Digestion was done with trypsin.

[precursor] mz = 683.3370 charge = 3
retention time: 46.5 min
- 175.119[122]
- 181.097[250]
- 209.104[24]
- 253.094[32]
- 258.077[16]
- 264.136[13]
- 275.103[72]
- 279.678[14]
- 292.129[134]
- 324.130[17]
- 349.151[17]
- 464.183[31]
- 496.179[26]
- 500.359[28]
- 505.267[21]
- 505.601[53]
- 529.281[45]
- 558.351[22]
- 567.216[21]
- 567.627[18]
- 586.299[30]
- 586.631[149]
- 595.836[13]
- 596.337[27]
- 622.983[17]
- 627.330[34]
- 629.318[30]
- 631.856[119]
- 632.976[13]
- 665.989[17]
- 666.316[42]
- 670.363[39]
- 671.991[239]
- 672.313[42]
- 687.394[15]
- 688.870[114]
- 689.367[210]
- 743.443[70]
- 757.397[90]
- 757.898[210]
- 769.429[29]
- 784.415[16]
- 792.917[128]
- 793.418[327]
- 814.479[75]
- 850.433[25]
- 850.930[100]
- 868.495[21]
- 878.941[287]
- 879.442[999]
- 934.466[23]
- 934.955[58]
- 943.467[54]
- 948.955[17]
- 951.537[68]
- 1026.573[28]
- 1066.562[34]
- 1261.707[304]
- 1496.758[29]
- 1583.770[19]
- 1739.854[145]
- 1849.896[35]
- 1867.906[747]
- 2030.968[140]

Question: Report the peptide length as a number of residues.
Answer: The peptide is 18 residues long.

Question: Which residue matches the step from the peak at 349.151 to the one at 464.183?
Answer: Here the gap is 115.032, a match for aspartate (D) with its residue mass of 115.027.

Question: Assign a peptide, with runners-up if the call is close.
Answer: YQGDAHDAFSAVVEQVRR (0.99)

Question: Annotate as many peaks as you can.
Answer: 1867.906 is y(17)-NH3; 1261.707 is y(11); 878.941 is y(16)++; 1739.854 is y(16)-NH3; 292.129 is b(2); 792.917 is y(14)++; 175.119 is y(1); 688.870 is y(12)++; 757.397 is y(13)++; 275.103 is b(2)-NH3; 672.313 is b(13)-H2O++; 670.363 is y(5)-NH3; 253.094 is internal-HD; 464.183 is b(4); 586.299 is y(16)+++; 1496.758 is y(13)-NH3; 769.429 is y(6)-NH3; 1026.573 is y(9)-NH3; 850.433 is y(15)++; 209.104 is internal-AH; 934.466 is y(17)-NH3++; 558.351 is y(4); 868.495 is y(7)-NH3; 324.130 is internal-DAH; 349.151 is b(3); 784.415 is y(14)-NH3++; 687.394 is y(5); 279.678 is y(4)++; 595.836 is y(10)++; 264.136 is a(2)
Apparently also in the isolation window: IWDHAAGDLIVR/2 at m/z 683.37, with 500.359 is y(4); 743.443 is y(7); 814.479 is y(8); 951.537 is y(9); 1066.562 is y(10)